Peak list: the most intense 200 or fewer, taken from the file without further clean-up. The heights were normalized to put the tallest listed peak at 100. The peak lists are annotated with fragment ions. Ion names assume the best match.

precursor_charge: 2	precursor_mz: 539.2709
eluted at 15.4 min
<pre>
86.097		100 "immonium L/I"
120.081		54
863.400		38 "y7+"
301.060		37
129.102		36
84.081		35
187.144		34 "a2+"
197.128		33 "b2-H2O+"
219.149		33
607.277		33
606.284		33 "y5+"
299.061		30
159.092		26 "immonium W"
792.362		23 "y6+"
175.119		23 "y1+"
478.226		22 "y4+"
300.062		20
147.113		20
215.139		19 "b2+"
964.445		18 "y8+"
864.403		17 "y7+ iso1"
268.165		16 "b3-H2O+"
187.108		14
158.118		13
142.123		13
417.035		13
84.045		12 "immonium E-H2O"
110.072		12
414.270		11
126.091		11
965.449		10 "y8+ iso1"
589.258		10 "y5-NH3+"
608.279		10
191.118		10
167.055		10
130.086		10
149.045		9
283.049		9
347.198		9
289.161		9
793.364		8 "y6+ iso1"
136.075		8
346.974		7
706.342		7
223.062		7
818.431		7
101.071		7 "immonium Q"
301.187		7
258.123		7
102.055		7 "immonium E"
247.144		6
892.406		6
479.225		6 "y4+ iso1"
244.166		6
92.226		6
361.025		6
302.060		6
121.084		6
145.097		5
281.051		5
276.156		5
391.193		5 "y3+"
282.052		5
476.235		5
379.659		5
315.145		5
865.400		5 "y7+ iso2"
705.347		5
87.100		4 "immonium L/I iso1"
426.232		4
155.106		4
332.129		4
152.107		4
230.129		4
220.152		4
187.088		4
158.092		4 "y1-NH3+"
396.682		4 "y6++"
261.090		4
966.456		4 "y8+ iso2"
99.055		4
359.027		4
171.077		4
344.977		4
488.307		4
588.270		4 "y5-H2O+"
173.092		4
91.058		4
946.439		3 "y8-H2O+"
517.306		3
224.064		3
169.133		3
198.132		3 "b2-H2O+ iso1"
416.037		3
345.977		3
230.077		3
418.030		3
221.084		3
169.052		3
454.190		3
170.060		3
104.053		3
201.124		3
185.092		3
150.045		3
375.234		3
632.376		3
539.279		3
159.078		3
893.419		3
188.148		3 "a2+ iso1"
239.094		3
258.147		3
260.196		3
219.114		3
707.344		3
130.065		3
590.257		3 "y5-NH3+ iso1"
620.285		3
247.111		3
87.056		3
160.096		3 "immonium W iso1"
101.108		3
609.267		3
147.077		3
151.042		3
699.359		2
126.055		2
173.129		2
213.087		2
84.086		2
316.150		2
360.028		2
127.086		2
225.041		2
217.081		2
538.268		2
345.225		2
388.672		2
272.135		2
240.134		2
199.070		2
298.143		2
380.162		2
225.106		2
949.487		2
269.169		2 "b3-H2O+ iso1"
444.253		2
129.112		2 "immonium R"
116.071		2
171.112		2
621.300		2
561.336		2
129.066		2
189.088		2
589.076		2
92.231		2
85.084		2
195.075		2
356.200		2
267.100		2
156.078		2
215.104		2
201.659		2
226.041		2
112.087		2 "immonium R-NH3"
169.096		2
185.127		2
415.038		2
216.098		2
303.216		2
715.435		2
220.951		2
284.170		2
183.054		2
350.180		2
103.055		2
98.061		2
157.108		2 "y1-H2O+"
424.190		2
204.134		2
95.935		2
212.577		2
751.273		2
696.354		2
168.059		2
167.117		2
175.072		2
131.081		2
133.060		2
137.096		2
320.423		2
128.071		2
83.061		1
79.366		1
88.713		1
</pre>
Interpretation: ITAWQSSER [confident]
Mods: none | Error: +2.0 ppm | Explained intensity: 37% | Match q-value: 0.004 | Protein match: Tiggrin (Tig, Q9VMD9) | Protein positions: 561-569 | Stretches of unproven order: S7-E8

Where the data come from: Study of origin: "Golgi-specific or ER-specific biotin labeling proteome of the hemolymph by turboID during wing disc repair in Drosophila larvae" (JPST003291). Species: Drosophila melanogaster. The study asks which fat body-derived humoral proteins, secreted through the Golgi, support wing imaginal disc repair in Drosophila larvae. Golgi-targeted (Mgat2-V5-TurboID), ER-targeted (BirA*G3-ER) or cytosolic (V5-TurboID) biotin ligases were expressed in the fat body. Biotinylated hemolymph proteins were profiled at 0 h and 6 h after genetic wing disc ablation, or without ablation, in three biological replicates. Sample details: material: larval hemolymph; genotype: fat body Mgat2-V5-TurboID (Golgi-targeted); treatment: wing disc ablation. Proteins were proteolysed with trypsin. Run on Q Exactive, fragmented with HCD.